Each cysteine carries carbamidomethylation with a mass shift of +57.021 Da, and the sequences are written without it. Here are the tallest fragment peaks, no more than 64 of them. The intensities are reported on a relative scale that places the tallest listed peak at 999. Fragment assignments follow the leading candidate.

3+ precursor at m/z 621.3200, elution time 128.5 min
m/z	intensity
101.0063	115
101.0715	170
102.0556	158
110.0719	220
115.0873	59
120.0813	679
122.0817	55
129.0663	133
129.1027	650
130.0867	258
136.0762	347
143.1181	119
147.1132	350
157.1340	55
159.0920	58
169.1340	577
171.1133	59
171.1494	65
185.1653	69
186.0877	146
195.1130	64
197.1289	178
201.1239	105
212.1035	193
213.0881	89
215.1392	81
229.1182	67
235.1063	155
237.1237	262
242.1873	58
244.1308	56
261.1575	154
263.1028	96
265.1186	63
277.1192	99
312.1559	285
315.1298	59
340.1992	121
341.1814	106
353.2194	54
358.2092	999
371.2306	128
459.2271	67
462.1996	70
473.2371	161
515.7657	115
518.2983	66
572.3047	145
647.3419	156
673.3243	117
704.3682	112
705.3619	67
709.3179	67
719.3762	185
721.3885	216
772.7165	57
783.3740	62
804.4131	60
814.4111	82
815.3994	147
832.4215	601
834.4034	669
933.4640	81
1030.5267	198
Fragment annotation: 147.11 -> y1, 261.16 -> y2, 358.21 -> y3, 473.24 -> y4, 237.12 -> y4²⁺, 572.30 -> y5, 719.38 -> y6, 834.40 -> y7, 933.46 -> y8, 1030.53 -> y9, 515.77 -> y9²⁺, 242.19 -> b2, 371.23 -> b3, 518.30 -> b4, 647.34 -> b5, 704.37 -> b6, 832.42 -> b7, 129.10 -> y1-H2O, 130.09 -> y1-NH3, 244.13 -> y2-NH3, 340.20 -> y3-H2O, 341.18 -> y3-NH3, 353.22 -> b3-H2O, 814.41 -> b7-H2O, 815.40 -> b7-NH3, 169.13 -> internal-PV-CO, 186.09 -> internal-GQ, 197.13 -> internal-PV, 212.10 -> internal-PN, 213.09 -> internal-DP, 235.11 -> internal-DF-CO, 263.10 -> internal-DF, 277.12 -> internal-EF, 312.16 -> internal-PVD, 315.13 -> internal-EGQ, 459.23 -> internal-PVDF, 462.20 -> internal-FEGQ, 673.32 -> internal-PVDFVD, 101.07 -> Q immonium, 102.06 -> E immonium, 120.08 -> F immonium
ID: KIEFEGQPVDFVDPNK (0.99)
Modifications: none; Formula: C85H128N20O27; Calculated mass: 1860.9258 Da; Cleavages seen: 14 of 15; Source protein: Carbamoyl-phosphate synthase [ammonia], mitochondrial (CPS1, P31327); Protein positions: 182-197; Measured neutral mass: 1860.938 Da

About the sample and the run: The origin of the sample is Homo sapiens. Recorded for this sample: method: Q Exactive, LC-MS/MS. Fragmentation method: HCD.